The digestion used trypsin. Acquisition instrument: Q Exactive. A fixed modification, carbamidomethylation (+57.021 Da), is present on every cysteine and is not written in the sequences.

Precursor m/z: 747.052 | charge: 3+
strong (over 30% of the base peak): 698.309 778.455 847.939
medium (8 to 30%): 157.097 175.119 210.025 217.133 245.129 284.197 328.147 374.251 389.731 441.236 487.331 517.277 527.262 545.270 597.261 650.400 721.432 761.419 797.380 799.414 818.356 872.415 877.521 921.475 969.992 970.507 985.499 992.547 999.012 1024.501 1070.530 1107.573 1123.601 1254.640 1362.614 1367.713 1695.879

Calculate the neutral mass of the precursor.
Neutral mass = 3 × (m/z − 1.00728) = 2238.134 Da.

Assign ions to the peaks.
  175.119 y1
  374.251 y3
  487.331 y4
  650.400 y5
  721.432 y6
  778.455 y7
  389.731 y7²⁺
  877.521 y8
  992.547 y9
  1107.573 y10
  1254.640 y11
  1367.713 y12
  799.414 y14²⁺
  847.939 y15²⁺
  921.475 y16²⁺
  969.992 y17²⁺
  1070.530 y20²⁺
  157.097 b2
  545.270 b6
  872.415 b9
  985.499 b10
  1362.614 b13
  761.419 y7-NH3
  527.262 b6-H2O
  1024.501 b20-NH3²⁺
  517.277 a6
  217.133 internal-PF-CO
  245.129 internal-PF
  328.147 internal-PTE
  441.236 internal-PTEL

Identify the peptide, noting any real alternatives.
VGSGPFPTELFDDVGAYLAKR - confident, 99%

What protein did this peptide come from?
Adenylosuccinate synthetase (purA, Q9HUM6), residues 274 to 294.